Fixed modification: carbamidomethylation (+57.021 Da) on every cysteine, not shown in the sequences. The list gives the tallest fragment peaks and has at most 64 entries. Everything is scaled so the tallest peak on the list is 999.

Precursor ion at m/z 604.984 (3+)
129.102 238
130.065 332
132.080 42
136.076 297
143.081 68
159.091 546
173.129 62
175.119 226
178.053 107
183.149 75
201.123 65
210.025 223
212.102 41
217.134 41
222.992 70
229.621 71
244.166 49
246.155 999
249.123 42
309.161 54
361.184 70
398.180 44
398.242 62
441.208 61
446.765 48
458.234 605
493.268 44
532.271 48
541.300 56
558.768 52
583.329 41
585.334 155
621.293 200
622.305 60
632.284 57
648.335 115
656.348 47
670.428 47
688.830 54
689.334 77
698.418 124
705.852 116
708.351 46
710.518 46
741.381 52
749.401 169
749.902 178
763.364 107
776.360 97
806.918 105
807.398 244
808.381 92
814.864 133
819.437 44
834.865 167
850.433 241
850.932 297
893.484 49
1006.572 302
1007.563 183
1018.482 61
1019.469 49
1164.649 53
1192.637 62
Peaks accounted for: 175.12 = y1, 246.16 = y2, 361.18 = y3, 458.23 = y4, 229.62 = y4++, 621.29 = y5, 1018.48 = y8, 749.40 = y12++, 806.92 = y13++, 850.43 = y14++, 201.12 = b2, 585.33 = b5, 698.42 = b6, 398.24 = b7++, 446.77 = b8++, 1006.57 = b9, 1192.64 = b10, 441.21 = y4-NH3, 173.13 = a2, 670.43 = a6, 1164.65 = a10, 212.10 = int(PN), 398.18 = int(PNW), 136.08 = imm Y, 159.09 = imm W, 749.90 = y12++ isotope, 850.93 = y14++ isotope
Ranking:
  ISDLRIPPNWYPDAR - almost certain
PTMs: none; Chemical formula: C83H125N23O23; Monoisotopic mass: 1811.9319 Da; Intensity explained: 60%; Bond coverage: 13 of 14; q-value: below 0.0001; Observed mass: 1811.930 Da

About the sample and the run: The study's record names Homo sapiens and Mus musculus. The protein sample was treated with trypsin for digestion. Which instrument? Q Exactive.